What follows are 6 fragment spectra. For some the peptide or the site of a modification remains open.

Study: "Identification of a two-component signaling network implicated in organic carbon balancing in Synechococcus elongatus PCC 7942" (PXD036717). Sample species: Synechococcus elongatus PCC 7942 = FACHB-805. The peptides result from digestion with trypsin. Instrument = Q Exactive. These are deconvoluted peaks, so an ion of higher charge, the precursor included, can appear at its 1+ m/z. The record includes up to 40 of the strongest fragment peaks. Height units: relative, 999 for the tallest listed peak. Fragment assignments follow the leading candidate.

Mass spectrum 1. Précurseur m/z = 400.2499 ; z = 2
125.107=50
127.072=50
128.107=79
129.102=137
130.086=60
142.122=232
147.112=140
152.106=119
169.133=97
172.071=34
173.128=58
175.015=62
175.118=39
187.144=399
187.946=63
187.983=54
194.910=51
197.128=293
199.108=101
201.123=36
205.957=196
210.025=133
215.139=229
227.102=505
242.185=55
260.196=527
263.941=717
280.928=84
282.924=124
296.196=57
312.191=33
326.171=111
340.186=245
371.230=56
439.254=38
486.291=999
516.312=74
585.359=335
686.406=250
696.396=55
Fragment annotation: y1 (147.11), y2 (260.20), y4 (486.29), y5 (585.36), y6 (686.41), b2 (215.14), y1-H2O (129.10), y1-NH3 (130.09), y2-H2O (242.19), y3-H2O (371.23), b2-H2O (197.13), b3-H2O (296.20), a2 (187.14), int(TV-CO) (173.13), int(PE-CO) (199.11), int(TV) (201.12), int(PE) (227.10), int(VPE) (326.17), int(PEI) (340.19), int(VPEI) (439.25)
Call: LTVPEIK (99%)
Modified residues: none

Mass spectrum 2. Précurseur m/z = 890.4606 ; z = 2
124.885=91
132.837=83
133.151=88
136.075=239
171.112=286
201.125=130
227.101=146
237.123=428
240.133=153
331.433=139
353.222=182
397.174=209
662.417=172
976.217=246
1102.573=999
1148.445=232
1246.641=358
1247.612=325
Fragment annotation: y11 (1102.57), y13 (1246.64), b2 (171.11), b4-H2O (353.22), int(VT) (201.13), int(PE) (227.10), Imm-Y (136.08)
Call: IGVTYGSPETTTGGQALK (60%)

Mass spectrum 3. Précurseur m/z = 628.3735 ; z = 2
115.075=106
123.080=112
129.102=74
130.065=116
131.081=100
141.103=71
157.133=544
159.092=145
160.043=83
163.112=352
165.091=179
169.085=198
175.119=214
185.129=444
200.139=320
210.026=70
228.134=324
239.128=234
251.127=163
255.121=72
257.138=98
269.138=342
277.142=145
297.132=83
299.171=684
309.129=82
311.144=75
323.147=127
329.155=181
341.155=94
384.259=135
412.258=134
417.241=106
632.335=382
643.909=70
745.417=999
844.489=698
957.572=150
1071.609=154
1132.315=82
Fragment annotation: y1 (175.12), y3 (417.24), y5 (632.34), y6 (745.42), y7 (844.49), y8 (957.57), y9 (1071.61), b2 (185.13), b3 (299.17), b4 (412.26), a2 (157.13), a4 (384.26), int(LN-CO) (200.14), int(LN) (228.13)
Call: ALNLVLSQIER (99%)
Modified residues: none

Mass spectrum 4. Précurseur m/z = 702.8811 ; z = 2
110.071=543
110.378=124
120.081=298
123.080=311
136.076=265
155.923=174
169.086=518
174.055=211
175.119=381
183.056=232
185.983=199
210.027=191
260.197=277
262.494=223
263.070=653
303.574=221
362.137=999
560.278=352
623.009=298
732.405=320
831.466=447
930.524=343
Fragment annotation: y1 (175.12), y8 (732.41), y9 (831.47), y10 (930.52), b2 (263.07), b3 (362.14)
Call: M(ox)DVLVVGATGTLGR (90%)
Modified residues: oxidation on M1

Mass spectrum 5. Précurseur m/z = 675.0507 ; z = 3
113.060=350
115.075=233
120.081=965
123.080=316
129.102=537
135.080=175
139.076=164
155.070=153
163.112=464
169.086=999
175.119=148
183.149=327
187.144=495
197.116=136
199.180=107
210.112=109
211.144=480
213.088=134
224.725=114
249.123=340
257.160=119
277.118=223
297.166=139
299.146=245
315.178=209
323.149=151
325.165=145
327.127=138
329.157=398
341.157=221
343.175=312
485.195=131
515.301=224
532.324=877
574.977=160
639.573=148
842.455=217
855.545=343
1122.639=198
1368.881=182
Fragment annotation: y1 (175.12), y4 (532.32), y7 (855.55), b2 (277.12), y4-NH3 (515.30), a2 (249.12), int(AGK) (257.16), int(PDN) (327.13), Imm-F (120.08)
Call: FEAGKPIVPDNPIIPFIR (60%)

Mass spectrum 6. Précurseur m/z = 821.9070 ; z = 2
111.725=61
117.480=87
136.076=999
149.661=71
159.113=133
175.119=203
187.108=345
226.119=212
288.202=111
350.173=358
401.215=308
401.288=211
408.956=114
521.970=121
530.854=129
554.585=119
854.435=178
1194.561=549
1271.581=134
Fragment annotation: y1 (175.12), y3 (401.22), y7 (854.44), b2 (187.11), b3 (350.17), a2 (159.11), int(PQ) (226.12), Imm-Y (136.08)
Call: SVYVPQDPQLDPER (90%)
Modified residues: none